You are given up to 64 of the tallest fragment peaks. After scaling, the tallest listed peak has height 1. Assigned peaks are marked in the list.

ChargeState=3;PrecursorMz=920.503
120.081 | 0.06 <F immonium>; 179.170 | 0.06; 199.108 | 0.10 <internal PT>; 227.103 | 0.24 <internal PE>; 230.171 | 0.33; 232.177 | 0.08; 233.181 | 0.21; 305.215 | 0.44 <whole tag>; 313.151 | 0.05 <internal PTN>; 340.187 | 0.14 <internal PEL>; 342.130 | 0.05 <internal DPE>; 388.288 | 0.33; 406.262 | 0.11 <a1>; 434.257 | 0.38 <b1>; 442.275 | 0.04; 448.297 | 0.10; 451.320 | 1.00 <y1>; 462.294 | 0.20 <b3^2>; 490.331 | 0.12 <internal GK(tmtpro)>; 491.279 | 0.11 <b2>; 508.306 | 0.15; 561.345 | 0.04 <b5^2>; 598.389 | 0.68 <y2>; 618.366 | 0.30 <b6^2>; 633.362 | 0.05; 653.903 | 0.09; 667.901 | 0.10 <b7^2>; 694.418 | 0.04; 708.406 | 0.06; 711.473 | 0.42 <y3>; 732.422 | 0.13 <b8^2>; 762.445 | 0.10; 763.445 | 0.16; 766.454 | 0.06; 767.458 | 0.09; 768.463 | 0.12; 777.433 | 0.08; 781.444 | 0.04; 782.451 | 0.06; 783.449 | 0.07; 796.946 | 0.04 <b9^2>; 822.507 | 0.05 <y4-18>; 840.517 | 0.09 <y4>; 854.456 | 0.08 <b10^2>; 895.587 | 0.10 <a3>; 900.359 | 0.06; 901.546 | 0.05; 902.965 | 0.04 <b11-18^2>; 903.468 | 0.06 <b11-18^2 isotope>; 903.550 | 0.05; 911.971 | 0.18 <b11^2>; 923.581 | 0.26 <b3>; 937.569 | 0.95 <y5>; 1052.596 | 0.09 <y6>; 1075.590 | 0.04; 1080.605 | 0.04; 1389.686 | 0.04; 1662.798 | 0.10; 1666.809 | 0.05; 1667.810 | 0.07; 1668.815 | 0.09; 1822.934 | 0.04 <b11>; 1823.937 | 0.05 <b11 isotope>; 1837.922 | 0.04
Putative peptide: (tmtpro)-EGK(tmtpro)PTNVEEDDPELFK(tmtpro)
Match confidence: 0.99
Runners-up: none found
PTMs: a TMTpro tag on the N-terminus, a TMTpro tag on K3 and a TMTpro tag on K16
Backbone bonds with an ion: 14 of 15
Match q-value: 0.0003
Taxon: Rattus norvegicus
Neutral mass: 2758.487 Da
Residues whose order the peaks leave open: P4-T5

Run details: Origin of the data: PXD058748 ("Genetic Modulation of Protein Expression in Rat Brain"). Species of origin: Rattus norvegicus. Digestion protease: trypsin. Acquired on Orbitrap Fusion with HCD.